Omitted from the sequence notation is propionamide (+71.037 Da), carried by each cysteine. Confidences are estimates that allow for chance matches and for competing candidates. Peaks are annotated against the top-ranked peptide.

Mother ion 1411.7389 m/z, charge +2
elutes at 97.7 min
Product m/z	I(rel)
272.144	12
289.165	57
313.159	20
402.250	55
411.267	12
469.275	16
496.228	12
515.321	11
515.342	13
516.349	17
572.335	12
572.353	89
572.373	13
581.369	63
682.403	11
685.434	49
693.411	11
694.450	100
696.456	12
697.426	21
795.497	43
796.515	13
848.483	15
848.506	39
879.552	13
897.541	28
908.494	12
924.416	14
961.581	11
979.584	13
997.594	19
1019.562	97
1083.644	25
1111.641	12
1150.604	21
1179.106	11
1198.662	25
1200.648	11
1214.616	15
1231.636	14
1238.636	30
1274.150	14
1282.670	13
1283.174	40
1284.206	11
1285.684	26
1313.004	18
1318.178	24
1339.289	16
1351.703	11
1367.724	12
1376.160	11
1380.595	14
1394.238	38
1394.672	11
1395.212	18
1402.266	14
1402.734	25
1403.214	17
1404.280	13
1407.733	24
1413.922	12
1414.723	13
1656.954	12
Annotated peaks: y_2+ = 289.165, y_3+ = 402.250, y_4+ = 515.321, y_5+ = 572.353, y_6+ = 685.434, y_7+ = 848.506, y_9+ = 1019.562, y_10+ = 1150.604, y_13+ = 1407.733, y_24++ = 1282.670, b_6+ = 581.369, b_7+ = 694.450, b_8+ = 795.497, b_10+ = 997.594, b_11+ = 1111.641, b_12+ = 1198.662, b_13+ = 1285.684, b_14+ = 1414.723, y_24-NH3++ = 1274.150, b_10-H2O+ = 979.584, a_11+ = 1083.644, precursor-NH3++ = 1402.734, y_24++ M+1 = 1283.174
Candidate peptides:
1) AVSPLLLTTTNSSEGLSMGNYIGLINR picked at isotope +1 (50%)
2) AVSPLLLTTTN[Deamidated]SSEGLSMGNYIGLINR (5%)
Neutral mass: 2821.463 Da (M+1 peak)

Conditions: The sample was obtained from Homo sapiens. Proteins were cut into peptides with trypsin. Spectrometer: timsTOF Pro.